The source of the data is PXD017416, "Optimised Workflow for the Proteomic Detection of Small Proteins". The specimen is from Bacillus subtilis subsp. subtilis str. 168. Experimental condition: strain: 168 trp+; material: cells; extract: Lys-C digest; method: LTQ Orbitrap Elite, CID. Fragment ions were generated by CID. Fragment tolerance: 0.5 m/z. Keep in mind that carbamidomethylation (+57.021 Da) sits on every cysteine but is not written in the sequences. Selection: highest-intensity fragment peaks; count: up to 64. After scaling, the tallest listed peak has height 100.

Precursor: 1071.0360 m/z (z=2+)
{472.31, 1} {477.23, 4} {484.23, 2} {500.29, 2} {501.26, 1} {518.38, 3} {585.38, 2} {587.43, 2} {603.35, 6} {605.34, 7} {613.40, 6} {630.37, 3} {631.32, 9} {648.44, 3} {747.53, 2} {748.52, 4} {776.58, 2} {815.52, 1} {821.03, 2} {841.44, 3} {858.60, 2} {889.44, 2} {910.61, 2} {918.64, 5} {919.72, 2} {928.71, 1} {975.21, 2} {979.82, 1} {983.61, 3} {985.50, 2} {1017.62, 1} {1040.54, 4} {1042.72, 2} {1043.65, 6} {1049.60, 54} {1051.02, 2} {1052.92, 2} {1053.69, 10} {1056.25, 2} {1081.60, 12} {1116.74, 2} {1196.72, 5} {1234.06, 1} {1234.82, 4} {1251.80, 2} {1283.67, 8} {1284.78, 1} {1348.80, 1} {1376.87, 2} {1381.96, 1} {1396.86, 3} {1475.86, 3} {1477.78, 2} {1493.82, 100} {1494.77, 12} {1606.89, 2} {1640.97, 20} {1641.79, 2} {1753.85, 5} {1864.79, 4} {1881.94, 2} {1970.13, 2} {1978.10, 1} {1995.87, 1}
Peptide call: [+43.0058]-KSELFPLSDYGLTEEEIK (0.85)
Molecular formula: C96H149N21O34
Calculated monoisotopic mass: 2140.0576 Da
Precursor mass error: -0.1 ppm
From protein: 2-oxoglutarate dehydrogenase E1 component (odhA, P23129)
Protein positions: 104-121
Species: Bacillus subtilis
Observed mass: 2140.057 Da
What each peak is: y13 1493.82; y14 1640.97; y9 1081.60; b5-NH3 631.32; y11 1283.67; b9-NH3 1043.65; y8 918.64; y10 1196.72; y15 1753.85; y6 748.52; b5 648.44; y13-H2O 1475.86; y4 518.38; b7-NH3 841.44; y12 1396.86; y4-H2O 500.29; b14-NH3 1606.89; y8+i 919.72; y14+i 1641.79; y17(2+) 985.50; b16 1881.94; y11+i 1284.78